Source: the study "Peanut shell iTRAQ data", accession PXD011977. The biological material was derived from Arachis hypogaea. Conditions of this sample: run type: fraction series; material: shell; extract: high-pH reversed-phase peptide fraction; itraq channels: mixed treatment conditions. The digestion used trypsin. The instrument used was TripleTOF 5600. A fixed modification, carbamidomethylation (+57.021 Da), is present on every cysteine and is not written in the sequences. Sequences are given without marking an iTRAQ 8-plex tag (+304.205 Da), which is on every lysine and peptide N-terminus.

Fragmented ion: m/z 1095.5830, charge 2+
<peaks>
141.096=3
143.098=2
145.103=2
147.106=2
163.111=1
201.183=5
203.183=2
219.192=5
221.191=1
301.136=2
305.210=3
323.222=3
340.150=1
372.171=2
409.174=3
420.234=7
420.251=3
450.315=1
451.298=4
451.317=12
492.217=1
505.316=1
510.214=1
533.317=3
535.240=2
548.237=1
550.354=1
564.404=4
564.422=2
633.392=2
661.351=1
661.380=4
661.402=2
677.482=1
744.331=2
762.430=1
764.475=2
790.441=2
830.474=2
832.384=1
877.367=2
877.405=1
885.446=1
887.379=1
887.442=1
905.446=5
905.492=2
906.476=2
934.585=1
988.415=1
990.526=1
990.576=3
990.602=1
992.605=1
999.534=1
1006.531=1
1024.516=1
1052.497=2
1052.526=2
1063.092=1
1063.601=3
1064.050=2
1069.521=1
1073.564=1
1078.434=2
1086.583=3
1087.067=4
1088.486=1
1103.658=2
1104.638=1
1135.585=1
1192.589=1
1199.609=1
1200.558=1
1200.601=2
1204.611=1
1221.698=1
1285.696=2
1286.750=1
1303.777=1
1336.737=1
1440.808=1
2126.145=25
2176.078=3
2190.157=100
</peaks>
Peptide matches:
* DLQEDFM[Oxidation]GGAEIIK (0.99)
Modified residues: oxidation on M7 | Error: +0.7 ppm | Share of listed intensity explained: 52% | Backbone bonds with an ion: 9 of 13 | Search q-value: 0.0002 | Observed mass: 2189.151 Da | Residues whose order the peaks leave open: E4-D5, M7-G8, G9-E11
Identified fragments:
305.210 → tag ion
420.234 → b1
451.317 → y1
533.317 → b2
564.404 → y2
633.392 → a3
661.380 → b3
677.482 → y3
887.442 → b5-H2O
905.446 → b5
934.585 → y6
1024.516 → a6
1052.526 → b6
1086.583 → precursor-H2O²⁺
1087.067 → precursor-NH3²⁺
1285.696 → y9
1336.737 → y10-CH4SO
2190.157 → precursor